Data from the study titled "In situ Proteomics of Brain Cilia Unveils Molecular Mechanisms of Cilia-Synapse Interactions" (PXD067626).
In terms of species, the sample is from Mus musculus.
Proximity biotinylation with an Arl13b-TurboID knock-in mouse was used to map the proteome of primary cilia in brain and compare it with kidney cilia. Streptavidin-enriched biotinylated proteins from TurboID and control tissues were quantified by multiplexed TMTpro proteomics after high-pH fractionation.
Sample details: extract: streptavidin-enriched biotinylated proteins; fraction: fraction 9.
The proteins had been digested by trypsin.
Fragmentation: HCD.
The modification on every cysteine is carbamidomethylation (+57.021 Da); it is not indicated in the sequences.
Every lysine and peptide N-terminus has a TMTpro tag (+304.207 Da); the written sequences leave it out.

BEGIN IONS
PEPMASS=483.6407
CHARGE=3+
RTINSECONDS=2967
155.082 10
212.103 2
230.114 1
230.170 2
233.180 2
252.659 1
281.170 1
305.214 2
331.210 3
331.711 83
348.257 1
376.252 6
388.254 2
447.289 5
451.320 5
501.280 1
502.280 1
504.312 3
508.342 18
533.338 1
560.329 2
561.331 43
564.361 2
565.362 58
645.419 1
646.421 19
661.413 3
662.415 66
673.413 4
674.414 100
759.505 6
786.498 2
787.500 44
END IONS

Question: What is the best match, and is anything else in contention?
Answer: {"AAGGLLPGGK": "99%"}

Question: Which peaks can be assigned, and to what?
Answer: internal PG = 155.082; internal PGG = 212.103; cleaved tag = 305.214; y_4^2 = 331.711; a_1 = 348.257; b_1 = 376.252; y_5^2 = 388.254; b_2 = 447.289; y_1 = 451.320; b_3 = 504.312; y_2 = 508.342; a_4 = 533.338; b_4 = 561.331; y_3 = 565.362; a_5 = 646.421; y_4 = 662.415; b_5 = 674.414; a_6 = 759.505; b_6 = 787.500

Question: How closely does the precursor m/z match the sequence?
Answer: Using the theoretical m/z of 483.6409, one obtains an error of -0.4 ppm.

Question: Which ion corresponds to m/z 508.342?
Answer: m/z: 508.342 | Ion: y_2 | Description: the last 2 residues (GK), charge 1+